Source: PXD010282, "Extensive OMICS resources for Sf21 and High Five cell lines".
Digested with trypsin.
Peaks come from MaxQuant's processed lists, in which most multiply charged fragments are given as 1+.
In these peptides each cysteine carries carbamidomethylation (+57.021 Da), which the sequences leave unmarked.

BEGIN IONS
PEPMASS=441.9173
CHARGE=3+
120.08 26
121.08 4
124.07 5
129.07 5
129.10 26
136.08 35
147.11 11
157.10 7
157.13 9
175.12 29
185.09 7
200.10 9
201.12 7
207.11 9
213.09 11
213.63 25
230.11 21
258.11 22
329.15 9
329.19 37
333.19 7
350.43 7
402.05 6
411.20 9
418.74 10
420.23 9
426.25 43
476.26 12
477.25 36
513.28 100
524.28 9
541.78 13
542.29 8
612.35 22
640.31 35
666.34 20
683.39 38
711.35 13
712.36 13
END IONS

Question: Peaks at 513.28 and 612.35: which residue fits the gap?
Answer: The distance between the peaks is 99.07, which fits the residue mass of valine (V), 99.07.

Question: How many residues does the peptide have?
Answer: Number of residues: 13.

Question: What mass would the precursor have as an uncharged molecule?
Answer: With 1.00728 as the proton mass, (m/z − 1.00728) × 3 = 1322.730 Da.

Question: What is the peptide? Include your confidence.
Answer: AQQTLVAVSPPGR (99%)

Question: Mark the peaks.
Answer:
* 157.10 = internal SP-CO
* 175.12 = y1
* 185.09 = internal SP
* 200.10 = b2
* 213.63 = y4 2+
* 230.11 = internal QT
* 329.19 = y3
* 333.19 = y7-H2O 2+
* 411.20 = b4-H2O
* 426.25 = y4
* 513.28 = y5
* 524.28 = b5-H2O
* 542.29 = b5
* 612.35 = y6
* 683.39 = y7

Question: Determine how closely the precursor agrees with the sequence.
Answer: Error -0.4 ppm vs. calculated m/z 441.9175.

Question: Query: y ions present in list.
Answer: y1, y3, y4, y5, y6 and y7.

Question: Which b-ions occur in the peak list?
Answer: b2 and b5.

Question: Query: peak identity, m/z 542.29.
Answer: The m/z 542.29 peak is b5, meaning the first 5 residues (AQQTL), charge 1+.